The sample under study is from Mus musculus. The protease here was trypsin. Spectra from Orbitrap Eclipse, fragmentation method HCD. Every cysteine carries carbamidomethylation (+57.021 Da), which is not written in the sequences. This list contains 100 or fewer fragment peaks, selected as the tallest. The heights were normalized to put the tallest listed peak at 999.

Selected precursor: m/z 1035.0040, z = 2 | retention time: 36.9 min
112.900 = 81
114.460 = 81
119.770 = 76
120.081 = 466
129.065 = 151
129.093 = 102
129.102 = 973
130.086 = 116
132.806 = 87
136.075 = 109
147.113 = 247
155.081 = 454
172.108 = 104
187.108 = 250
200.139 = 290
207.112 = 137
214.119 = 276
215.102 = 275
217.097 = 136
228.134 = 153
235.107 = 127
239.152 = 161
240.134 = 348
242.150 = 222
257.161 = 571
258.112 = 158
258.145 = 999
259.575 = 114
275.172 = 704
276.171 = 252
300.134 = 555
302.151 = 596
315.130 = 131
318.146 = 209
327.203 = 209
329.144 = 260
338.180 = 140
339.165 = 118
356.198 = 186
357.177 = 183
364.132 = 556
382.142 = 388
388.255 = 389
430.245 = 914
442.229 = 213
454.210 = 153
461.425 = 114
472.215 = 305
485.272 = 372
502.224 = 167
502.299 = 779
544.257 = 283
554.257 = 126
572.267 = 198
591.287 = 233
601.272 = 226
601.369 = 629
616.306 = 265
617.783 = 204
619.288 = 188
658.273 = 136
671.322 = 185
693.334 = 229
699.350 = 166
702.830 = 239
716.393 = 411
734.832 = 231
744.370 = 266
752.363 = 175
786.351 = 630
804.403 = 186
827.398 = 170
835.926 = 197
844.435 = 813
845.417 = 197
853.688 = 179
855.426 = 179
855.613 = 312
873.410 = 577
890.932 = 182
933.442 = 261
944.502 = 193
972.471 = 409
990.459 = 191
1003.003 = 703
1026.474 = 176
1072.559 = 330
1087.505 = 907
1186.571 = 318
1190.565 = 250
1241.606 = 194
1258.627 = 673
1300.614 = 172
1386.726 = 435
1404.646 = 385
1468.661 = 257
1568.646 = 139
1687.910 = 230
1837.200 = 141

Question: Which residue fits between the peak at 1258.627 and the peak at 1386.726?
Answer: The interval measures 128.099 and matches lysine (K), residue mass 128.095.

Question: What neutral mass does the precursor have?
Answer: Neutral mass = 2 × (m/z − 1.00728) = 2067.993 Da.

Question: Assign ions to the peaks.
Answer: 147.113 y1, 275.172 y2, 388.255 y3, 502.299 y4, 601.369 y5, 716.393 y6, 944.502 y8, 1072.559 y10, 1258.627 y12, 1386.726 y13, 844.435 y16^2+, 235.107 b2, 382.142 b3, 1468.661 b14, 734.832 b14^2+, 129.102 y1-H2O, 130.086 y1-NH3, 257.161 y2-H2O, 258.145 y2-NH3, 485.272 y4-NH3, 1241.606 y12-NH3, 835.926 y16-NH3^2+, 217.097 b2-H2O, 318.146 b3-CH4SO, 364.132 b3-H2O, 619.288 b6-CH4SO, 804.403 b8-CH4SO, 933.442 b9-CH4SO, 554.257 b11-H2O^2+, 1404.646 b14-CH4SO, 207.112 a2, 1003.003 p-CH4SO^2+, 302.151 PGF internal, 315.130 GEGA internal, 327.203 VNL internal, 329.144 DVN internal, 357.177 GAEV internal, 430.245 PGFK internal, 442.229 DVNL internal, 616.306 PGFKGE internal, 120.081 imm(F)

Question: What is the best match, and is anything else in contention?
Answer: FSM[Oxidation]PGFKGEGAEVDVNLQK
Assignment confidence: 0.99
Competing matches: none in contention

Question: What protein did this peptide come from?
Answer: AHNAK nucleoprotein (Ahnak, E9Q616), residues 1637 to 1655.

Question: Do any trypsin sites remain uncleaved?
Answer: Missed sites: 1, after K7.

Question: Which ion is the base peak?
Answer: At m/z 258.145 the ion is y2-NH3, which denotes the last 2 residues (QK), charge 1+ after loss of ammonia.